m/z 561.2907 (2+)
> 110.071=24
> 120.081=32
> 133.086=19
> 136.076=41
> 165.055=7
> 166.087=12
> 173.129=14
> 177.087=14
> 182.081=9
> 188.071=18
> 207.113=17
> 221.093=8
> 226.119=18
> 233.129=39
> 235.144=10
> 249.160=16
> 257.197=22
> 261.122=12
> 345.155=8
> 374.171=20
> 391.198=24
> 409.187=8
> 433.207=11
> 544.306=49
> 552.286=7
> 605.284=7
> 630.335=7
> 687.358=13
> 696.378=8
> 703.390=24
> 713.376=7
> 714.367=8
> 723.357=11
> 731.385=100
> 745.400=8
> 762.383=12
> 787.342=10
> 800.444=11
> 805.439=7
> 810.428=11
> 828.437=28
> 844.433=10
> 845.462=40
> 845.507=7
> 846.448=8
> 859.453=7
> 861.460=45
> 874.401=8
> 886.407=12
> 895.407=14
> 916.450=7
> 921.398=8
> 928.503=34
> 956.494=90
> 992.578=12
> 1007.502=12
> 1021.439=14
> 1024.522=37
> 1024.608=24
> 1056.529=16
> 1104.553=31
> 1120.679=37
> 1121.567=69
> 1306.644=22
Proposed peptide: PYVRNTPQF (confidence 99%)
Chemical formula: C52H76N14O14 | Precursor mass error: +0.3 ppm | Matched intensity: 49% | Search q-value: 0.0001 | Protein: Mitogen-activated protein kinase kinase kinase 14 (MAP3K14, Q99558) | Protein positions: 188-196 | Organism: Homo sapiens | Observed mass: 1120.567 Da | Stretches of unproven order: R4-N5
Assigned peaks: 120.081 immonium F, 136.076 immonium Y, 166.087 y1, 226.119 int. PQ, 233.129 a2, 261.122 b2, 374.171 y3-NH3, 391.198 y3, 552.286 precursor-H2O 2+, 630.335 b5, 703.390 a6, 713.376 b6-H2O, 731.385 b6, 762.383 y6, 800.444 a7, 810.428 b7-H2O, 828.437 b7, 844.433 y7-NH3, 861.460 y7, 928.503 a8, 956.494 b8, 1007.502 y8-NH3, 1024.522 y8

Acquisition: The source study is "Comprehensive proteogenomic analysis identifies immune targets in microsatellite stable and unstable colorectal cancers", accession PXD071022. Sample: Homo sapiens. Experimental condition: material: primary tumor tissue (colon); clinical group: colorectal adenocarcinoma; extract: HLA class I peptides (W6/32 immunoprecipitation). The peptides were analyzed without enzymatic digestion. These spectra were measured on Orbitrap Ascend.